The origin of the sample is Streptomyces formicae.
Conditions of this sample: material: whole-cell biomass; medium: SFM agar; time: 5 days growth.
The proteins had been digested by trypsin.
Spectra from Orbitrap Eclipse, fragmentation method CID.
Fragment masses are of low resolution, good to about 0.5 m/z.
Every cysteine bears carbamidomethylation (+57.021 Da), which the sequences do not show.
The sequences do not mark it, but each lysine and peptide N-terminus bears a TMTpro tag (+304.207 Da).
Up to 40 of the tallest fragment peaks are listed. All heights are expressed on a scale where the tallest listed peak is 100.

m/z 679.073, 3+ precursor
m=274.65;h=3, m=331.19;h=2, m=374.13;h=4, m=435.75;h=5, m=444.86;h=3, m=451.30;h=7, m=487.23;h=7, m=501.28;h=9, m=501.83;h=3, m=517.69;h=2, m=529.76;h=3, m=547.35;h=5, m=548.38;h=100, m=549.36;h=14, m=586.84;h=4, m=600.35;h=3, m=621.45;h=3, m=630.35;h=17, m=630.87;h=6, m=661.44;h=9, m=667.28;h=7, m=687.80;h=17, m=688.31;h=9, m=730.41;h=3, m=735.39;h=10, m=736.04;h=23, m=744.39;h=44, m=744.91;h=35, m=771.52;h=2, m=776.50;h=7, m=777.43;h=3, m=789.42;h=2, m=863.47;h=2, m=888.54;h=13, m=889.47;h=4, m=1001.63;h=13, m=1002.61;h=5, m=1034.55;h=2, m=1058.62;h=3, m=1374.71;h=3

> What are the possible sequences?
LNLGSVIGNSDLPK [99%]

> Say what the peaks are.
y2++ = 274.65; y3++ = 331.19; y1 = 451.30; b7++ = 501.28; y7++ = 517.69; b8++ = 529.76; y2 = 548.38; y2 M+1 = 549.36; b9++ = 586.84; b10-H2O++ = 621.45; b10++ = 630.35; y3 = 661.44; y10++ = 667.28; b11++ = 687.80; b12-H2O++ = 735.39; b12++ = 744.39; b5-H2O = 771.52; y4 = 776.50; y4 M+1 = 777.43; b5 = 789.42; y5 = 863.47; b6 = 888.54; b6 M+1 = 889.47; b7 = 1001.63; b7 M+1 = 1002.61; y7 = 1034.55; b8 = 1058.62; b11 = 1374.71

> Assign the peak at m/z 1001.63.
It is b7 at m/z 1001.63: the first 7 residues (LNLGSVI), charge 1+.

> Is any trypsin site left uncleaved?
Zero missed sites.